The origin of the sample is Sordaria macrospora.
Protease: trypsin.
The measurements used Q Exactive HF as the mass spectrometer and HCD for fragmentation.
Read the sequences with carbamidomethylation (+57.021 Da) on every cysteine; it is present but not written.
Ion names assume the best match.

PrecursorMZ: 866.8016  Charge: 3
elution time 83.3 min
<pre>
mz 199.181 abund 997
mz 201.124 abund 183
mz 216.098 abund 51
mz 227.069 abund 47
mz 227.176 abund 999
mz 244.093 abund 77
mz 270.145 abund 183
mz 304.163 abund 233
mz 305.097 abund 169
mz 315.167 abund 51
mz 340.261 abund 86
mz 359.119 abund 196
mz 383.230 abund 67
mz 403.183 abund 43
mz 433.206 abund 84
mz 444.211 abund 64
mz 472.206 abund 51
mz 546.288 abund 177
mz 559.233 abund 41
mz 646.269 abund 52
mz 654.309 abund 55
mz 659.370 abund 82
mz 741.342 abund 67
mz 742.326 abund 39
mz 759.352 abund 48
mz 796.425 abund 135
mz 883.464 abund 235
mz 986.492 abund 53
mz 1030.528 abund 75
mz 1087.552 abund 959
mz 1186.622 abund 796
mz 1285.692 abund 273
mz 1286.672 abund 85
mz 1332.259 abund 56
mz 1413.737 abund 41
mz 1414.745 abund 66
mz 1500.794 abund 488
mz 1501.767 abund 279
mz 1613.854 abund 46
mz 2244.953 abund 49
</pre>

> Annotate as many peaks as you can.
a2 = 199.181, internal LS = 201.124, internal SQ = 216.098, b2 = 227.176, internal DQ = 244.093, y2 = 304.163, internal SQV = 315.167, b3 = 340.261, internal DQD = 359.119, internal SSLD = 403.183, y3 = 433.206, internal SLDQ = 444.211, internal LDQD = 472.206, y4 = 546.288, y5 = 659.370, y6 = 796.425, y7 = 883.464, y17^2 = 986.492, y8 = 1030.528, y9 = 1087.552, y10 = 1186.622, y11 = 1285.692, y12 = 1413.737, y12 M+1 = 1414.745, y13 = 1500.794, y14 = 1613.854

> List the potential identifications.
- LLLSSLDQDISQVVGFSHLLEER (very high, 99%)

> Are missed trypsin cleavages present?
The peptide contains none.

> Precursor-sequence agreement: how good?
Error in ppm: +5.0 (calculated m/z 866.7973).